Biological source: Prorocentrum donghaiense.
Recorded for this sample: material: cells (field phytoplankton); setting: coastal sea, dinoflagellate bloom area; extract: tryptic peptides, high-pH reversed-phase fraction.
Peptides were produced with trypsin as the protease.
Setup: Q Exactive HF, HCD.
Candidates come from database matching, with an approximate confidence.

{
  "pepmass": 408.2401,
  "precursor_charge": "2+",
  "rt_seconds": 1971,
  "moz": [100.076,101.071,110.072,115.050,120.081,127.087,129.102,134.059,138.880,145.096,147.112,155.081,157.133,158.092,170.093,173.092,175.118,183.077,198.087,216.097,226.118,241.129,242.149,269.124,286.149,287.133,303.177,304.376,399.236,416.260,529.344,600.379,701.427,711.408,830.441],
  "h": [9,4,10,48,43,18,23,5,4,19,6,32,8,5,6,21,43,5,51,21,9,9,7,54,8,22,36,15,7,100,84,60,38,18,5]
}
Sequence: (carb)-ATAILQR - highly likely, 90%
Mods: carbamylation on the N-terminus
Chemical formula: C34H62N12O11
Intensity explained: 77%
Bond coverage: 6 of 6
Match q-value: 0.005
Order not shown by the fragments: none
Identified fragments:
| m/z | ion |
|---|---|
| 416.260 | y3+ |
| 529.344 | y4+ |
| 600.379 | y5+ |
| 269.124 | b3-H2O+ |
| 198.087 | b2-H2O+ |
| 115.050 | b1+ |
| 175.118 | y1+ |
| 701.427 | y6+ |
| 303.177 | y2+ |
| 155.081 | internal-TA-H2O |
| 287.133 | b3+ |
| 216.097 | b2+ |
| 173.092 | internal-TA |
| 145.096 | internal-TA-CO |
| 286.149 | y2-NH3+ |
| 242.149 | internal-LQ |
| 399.236 | precursor-H2O++ |
| 158.092 | y1-NH3+ |
| 101.071 | immonium Q |